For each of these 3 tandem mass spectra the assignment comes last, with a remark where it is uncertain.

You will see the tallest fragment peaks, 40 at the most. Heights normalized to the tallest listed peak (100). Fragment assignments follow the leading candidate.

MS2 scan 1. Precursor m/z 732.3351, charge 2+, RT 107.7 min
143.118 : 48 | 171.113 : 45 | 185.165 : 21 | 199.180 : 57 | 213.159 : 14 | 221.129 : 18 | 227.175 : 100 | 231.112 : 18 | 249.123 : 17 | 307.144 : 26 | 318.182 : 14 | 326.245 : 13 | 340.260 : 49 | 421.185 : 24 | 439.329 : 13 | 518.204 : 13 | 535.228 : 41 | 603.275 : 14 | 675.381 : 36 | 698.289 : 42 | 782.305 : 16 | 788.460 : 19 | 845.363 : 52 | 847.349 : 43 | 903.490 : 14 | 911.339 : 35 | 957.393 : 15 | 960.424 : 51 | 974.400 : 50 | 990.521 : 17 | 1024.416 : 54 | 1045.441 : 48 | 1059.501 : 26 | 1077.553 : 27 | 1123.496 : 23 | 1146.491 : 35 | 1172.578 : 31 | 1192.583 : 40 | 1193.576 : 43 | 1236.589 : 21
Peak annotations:
143.12 a2
171.11 b2
307.14 y2
318.18 b3
421.19 y3
518.20 y4-NH3
535.23 y4
698.29 y5
845.36 y6
974.40 y7
1045.44 y8
1146.49 y9
Peptide candidates:
1. GLFTAEFYNNC[Carbamidomethyl]K | 0.99
Elemental formula: C66H94N16O20S
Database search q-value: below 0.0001
From protein: S-adenosylmethionine decarboxylase proenzyme (speE, Q6MHD4)
Position in protein: 307-318
Organism: Bdellovibrio bacteriovorus
Likely also present: GLVDSSDLSLNVSR (2+), giving y6 675.38, y7 788.46, y8 903.49, y9 990.52, y10 1077.55, y11 1192.58

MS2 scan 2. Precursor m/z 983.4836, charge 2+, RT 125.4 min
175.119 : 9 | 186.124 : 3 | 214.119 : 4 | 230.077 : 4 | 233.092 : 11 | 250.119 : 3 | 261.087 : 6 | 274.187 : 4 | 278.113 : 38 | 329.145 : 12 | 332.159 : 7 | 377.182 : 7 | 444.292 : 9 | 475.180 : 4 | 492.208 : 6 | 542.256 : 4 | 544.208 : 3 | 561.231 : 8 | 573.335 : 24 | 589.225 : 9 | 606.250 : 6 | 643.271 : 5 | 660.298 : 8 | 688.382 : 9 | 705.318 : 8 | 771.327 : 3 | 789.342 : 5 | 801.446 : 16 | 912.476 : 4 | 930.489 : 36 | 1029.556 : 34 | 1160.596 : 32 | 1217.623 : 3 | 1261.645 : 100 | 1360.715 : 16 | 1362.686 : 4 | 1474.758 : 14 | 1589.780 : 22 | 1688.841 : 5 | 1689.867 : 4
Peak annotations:
175.12 y1
186.12 internal NV-CO
214.12 internal NV
230.08 internal DN
250.12 a2
261.09 b2-NH3
274.19 y2
278.11 b2
329.15 internal NVD
377.18 b3
444.29 y4
475.18 b4-NH3
492.21 b4
573.34 y5
589.23 b5-NH3
606.25 b5
705.32 b6
789.34 b7-NH3
801.45 y7
912.48 y8-H2O
930.49 y8
1029.56 y9
1160.60 y10
1261.65 y11
1360.72 y12
1474.76 y13
1589.78 y14
1688.84 y15
Peptide candidates:
1. YNVDNVTMVEIDEAVVR | 0.99
Elemental formula: C84H136N22O30S
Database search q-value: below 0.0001
From protein: S-adenosylmethionine decarboxylase proenzyme (speE, Q6MHD4)
Position in protein: 238-254
Organism: Bdellovibrio bacteriovorus

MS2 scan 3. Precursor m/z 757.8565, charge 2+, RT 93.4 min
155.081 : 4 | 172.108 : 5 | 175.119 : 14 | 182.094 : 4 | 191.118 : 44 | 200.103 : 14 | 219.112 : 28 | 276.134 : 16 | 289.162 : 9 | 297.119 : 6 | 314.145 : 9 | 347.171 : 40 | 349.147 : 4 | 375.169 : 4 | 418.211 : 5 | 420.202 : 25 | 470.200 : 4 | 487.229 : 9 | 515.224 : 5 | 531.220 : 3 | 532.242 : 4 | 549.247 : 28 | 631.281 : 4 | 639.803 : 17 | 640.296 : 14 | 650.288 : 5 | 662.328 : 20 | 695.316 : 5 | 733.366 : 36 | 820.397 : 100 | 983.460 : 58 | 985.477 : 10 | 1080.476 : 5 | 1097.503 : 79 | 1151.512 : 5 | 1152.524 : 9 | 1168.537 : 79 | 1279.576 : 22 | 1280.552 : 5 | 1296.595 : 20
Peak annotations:
172.11 internal QA-CO
175.12 y1
191.12 a2
200.10 internal QA
219.11 b2
276.13 internal FQ
289.16 y2
314.15 internal QAN
347.17 b3
349.15 internal ANY
418.21 b4
420.20 y3
515.22 b5-NH3
549.25 y4
639.80 y11-H2O²⁺
640.30 y11-NH3²⁺
662.33 y5
695.32 b6
733.37 y6
820.40 y7
983.46 y8
1080.48 y9-NH3
1097.50 y9
1151.51 y10-NH3
1168.54 y10
1279.58 y11-NH3
1296.60 y11
Peptide candidates:
1. AFQANYSALEMNR | 0.70
2. AFQANYSAIEMNR | 0.25
These differ only by I and L, which have the same mass.

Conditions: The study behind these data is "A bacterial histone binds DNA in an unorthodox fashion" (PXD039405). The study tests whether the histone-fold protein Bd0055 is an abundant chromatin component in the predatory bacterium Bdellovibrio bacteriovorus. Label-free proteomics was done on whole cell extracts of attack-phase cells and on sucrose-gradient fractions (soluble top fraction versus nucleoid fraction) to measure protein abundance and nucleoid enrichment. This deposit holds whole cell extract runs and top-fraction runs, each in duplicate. Whole cell extracts or sucrose-gradient fractions digested with LysC/trypsin (iST PreOmics kit); nano-LC C18 with DMSO/formic acid gradients; data-dependent positive mode on Q Exactive (HCD) or LTQ Orbitrap Velos (CID); MaxQuant label-free quantification. Digestion enzyme: trypsin. Peptides were fragmented with HCD.